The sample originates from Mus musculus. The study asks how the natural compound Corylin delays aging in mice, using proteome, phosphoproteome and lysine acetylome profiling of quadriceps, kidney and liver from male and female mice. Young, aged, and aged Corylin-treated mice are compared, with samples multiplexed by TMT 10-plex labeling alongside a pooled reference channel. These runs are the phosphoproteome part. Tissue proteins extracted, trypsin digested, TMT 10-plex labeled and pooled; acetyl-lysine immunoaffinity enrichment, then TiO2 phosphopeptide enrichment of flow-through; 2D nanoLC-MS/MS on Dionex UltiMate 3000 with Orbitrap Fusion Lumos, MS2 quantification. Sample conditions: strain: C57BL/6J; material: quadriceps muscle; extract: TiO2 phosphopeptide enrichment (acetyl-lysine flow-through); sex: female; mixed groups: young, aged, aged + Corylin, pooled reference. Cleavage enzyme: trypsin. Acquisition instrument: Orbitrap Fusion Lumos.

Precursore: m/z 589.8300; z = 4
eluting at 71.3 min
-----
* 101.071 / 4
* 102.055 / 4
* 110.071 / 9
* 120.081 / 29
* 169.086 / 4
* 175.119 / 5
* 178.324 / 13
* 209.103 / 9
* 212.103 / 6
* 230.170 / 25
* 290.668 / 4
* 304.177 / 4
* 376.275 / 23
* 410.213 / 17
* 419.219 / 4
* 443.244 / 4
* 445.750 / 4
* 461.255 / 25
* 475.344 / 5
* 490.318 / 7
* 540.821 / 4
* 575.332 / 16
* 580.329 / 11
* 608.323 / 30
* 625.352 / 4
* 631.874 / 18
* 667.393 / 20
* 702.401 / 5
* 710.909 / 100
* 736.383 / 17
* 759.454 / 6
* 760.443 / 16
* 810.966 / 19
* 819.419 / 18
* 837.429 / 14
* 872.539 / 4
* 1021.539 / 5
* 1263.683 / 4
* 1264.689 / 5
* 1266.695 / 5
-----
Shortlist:
#1 (tmt)-GSSFQTVSALFRENLNK(tmt) 99%
Mods: a TMT 6/10/11-plex tag on the N-terminus and a TMT 6/10/11-plex tag on K17
Molecular formula: C99[13C]8H172N26[15N]2O31
Error: -1.8 ppm
Share of listed intensity explained: 78%
Bond coverage: 10 of 16
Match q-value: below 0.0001
Neutral mass: 2355.291 Da
Identified fragments: y1 +K(tmt) 376.275, y2 +N 490.318, y7 2+ 575.332, y8 2+ +L 631.874, y9 2+ +A 667.393, y10 2+ +S 710.909, y11 2+ +V 760.443, y12 2+ +T 810.966, b3 +(tmt)-GSS 461.255, b4 +F 608.323, b5 +Q 736.383, b6 +T 837.429, y10-NH3 2+ 702.401, b3-H2O 443.244, b6-H2O 819.419, a4 580.329, internal FR 304.177, imm. Q 101.071, imm. E 102.055, imm. F 120.081, cleaved tag 230.170